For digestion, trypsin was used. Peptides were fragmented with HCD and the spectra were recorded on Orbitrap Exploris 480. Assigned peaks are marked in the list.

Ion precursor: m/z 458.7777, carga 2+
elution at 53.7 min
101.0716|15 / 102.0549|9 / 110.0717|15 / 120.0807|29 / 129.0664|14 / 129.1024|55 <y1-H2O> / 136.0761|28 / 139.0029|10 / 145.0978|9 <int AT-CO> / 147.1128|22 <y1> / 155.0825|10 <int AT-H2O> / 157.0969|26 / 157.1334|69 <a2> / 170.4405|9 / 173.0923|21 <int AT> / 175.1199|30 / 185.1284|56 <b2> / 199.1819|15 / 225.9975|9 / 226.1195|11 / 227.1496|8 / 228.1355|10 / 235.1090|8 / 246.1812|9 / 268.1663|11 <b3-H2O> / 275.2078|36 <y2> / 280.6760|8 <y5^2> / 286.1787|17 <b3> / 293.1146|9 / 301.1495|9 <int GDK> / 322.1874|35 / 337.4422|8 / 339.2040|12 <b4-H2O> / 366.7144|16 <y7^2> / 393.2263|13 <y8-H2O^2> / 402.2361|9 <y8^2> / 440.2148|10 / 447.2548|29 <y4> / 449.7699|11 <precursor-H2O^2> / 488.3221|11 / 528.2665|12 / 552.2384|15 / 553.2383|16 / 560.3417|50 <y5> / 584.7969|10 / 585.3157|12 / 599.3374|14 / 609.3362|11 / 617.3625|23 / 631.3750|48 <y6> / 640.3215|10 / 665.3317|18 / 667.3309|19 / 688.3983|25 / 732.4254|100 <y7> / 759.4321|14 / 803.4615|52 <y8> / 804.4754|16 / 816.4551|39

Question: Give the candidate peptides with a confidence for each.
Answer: LATALGDKK
ID confidence: high

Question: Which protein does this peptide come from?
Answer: Lamin-B1 (Lmnb1, P14733), residues 150 to 158.

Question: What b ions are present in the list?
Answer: b2 and b3.

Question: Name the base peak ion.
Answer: Identity of m/z 732.4254: y7 - the last 7 residues (TALGDKK), charge 1+.

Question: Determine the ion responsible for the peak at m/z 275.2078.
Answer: m/z: 275.2078 | Ion: y2 | Description: the last 2 residues (KK), charge 1+